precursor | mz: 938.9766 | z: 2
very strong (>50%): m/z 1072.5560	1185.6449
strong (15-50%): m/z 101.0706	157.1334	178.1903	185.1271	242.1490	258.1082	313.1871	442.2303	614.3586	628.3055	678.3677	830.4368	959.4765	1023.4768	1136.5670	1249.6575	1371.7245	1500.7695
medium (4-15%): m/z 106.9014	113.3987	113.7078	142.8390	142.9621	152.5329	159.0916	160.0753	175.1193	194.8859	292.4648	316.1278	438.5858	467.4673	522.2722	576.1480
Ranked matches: {"ALQEWILETDGVSLM[Oxidation]R": "very high, 99%"}
Modifications: oxidation on M15
Molecular formula: C82H133N21O27S
Calculated monoisotopic mass: 1875.9400 Da
Precursor mass error: -0.7 ppm
Intensity explained: 62%
Bond coverage: 9 of 15
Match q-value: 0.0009
Neutral mass: 1875.939 Da
Order taken from the database: A1-L2, E8-D10, G11-V12, S13-M15
Matched peaks: 1185.6449 = y11-CH4SO; 959.4765 = y9-CH4SO; 614.3586 = y6-CH4SO; 830.4368 = y8-CH4SO; 1136.5670 = y10; 442.2303 = b4; 628.3055 = b5; 313.1871 = b3; 1371.7245 = y12-CH4SO; 1023.4768 = y9; 101.0706 = imm. Q; 157.1334 = a2; 678.3677 = y6; 1249.6575 = y11; 1500.7695 = y13-CH4SO; 185.1271 = b2; 522.2722 = y4; 159.0916 = imm. W; 175.1193 = y1

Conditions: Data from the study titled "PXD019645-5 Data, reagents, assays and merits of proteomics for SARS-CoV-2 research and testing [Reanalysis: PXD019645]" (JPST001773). Proteins were cut into peptides with trypsin. Spectrometer: Orbitrap Fusion Lumos.